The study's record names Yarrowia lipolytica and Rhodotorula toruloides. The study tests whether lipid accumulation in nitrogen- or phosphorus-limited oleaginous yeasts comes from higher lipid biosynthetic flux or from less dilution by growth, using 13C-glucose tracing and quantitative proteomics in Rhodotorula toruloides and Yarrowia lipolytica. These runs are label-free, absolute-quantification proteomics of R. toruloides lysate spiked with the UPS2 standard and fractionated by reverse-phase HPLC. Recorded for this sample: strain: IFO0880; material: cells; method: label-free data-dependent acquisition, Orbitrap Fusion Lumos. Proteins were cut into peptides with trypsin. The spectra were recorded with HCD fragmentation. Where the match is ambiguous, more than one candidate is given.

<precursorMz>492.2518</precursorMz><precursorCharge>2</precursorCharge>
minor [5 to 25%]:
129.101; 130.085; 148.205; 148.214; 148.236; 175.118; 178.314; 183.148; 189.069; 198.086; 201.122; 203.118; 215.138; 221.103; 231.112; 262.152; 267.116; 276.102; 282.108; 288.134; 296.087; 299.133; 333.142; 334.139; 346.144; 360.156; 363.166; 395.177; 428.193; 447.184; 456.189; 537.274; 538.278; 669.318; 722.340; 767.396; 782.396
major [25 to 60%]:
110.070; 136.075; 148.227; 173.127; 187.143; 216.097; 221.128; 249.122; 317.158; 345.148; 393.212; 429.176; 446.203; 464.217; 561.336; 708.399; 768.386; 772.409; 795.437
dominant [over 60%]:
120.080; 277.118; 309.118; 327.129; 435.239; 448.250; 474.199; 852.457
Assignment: MGSFISVSR (prob. 99%)
PTMs: none
Chemical formula: C42H70N12O13S
Calculated monoisotopic mass: 982.4906 Da
Precursor error: -1.6 ppm
Explained intensity: 20%
Observed mass: 982.489 Da
Order not shown by the fragments: S6-V7
Fragment assignments:
| m/z | ion |
|---|---|
| 120.080 | Imm-F |
| 175.118 | y1 |
| 189.069 | b2 |
| 262.152 | y2 |
| 276.102 | b3 |
| 448.250 | y4 |
| 561.336 | y5 |
| 708.399 | y6 |
| 795.437 | y7 |
| 852.457 | y8 |